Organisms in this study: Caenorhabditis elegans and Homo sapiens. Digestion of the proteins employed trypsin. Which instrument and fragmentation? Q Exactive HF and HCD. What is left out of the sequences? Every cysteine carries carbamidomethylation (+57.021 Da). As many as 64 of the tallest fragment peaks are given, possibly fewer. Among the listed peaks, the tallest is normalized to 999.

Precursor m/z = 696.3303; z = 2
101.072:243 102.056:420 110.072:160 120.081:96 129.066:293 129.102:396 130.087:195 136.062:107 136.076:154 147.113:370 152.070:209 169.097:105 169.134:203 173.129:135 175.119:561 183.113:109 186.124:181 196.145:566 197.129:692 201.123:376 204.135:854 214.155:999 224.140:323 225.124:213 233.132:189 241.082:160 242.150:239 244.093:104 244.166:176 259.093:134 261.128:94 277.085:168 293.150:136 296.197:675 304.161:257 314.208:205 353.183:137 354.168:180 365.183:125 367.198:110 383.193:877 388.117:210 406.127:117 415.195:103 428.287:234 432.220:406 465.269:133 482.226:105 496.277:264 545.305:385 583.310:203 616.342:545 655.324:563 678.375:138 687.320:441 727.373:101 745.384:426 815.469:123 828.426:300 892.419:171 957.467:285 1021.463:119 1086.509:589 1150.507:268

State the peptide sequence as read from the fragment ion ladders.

Precursor: m/z 696.3303; charge: 2+; neutral mass: 1390.646 Da.

Series: y; read from: C-terminus; start: water plus a proton (19.018):
y1 175.119: +156.101 = R
y2 304.161: +129.042 = E
y3 432.220: +128.059 = Q
y4 545.305: +113.085 = L/I
y5 616.342: +71.037 = A
y6 745.384: +129.042 = E
y7 892.419: +147.035 = M(+15.99)
y8 1021.463: +129.044 = E
y9 1150.507: +129.044 = E
Subtract the last y ion from the whole peptide (MH+): 241.15 = a gap consistent with L/I + Q

Combined: {241.15}EEM(ox)EALQER. These steps give only the mass of each gap. Mass does not tell L from I, so L stands for either.

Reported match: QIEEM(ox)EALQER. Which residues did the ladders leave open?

241.15 Da is QI, whose residues add up to 241.143.
Calculated mass 1390.640 Da; observed 1390.646 Da.

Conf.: 99%
What each peak is: a1 101.07, imm. E 102.06, y1 175.12, a2 214.16, b2-H2O 224.14, b2-NH3 225.12, b2 242.15, y2 304.16, b3-H2O 353.18, b3-NH3 354.17, internal EEM(ox)-H2O 388.12, internal EEM(ox) 406.13, y3-NH3 415.20, y3 432.22, b4-H2O 482.23, y4 545.31, y5 616.34, precursor-H2O++ 687.32, y6-H2O 727.37, y6 745.38, y7-CH4SO 828.43, y7 892.42, y8-CH4SO 957.47, y8 1021.46, y9-CH4SO 1086.51, y9 1150.51